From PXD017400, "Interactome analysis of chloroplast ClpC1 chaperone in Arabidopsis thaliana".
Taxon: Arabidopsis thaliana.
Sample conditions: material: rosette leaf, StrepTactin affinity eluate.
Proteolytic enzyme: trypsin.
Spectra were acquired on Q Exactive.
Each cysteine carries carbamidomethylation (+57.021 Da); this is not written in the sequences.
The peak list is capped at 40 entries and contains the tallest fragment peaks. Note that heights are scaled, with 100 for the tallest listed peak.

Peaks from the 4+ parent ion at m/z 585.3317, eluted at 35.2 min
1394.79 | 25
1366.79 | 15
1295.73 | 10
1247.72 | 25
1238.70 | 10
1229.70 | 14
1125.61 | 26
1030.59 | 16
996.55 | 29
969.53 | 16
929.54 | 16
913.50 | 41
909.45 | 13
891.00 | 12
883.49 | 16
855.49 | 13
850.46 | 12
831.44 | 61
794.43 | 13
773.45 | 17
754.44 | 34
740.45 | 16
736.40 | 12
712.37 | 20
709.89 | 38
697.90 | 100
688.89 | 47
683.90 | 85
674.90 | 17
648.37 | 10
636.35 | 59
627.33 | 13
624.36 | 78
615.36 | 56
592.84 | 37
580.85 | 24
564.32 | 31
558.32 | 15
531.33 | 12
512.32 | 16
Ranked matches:
1) VGLKNPNRPIASFIFS(-h2o)GPTGVGK (low, 40%)
Annotation:
512.32	b5
558.32	y6
580.85	b11(2+)
624.36	b12(2+)
688.89	b13-H2O(2+)
697.90	b13(2+)
754.44	b14(2+)
831.44	y9
891.00	b17(2+)
1229.70	b12-H2O
1247.72	b12
1366.79	a13
1394.79	b13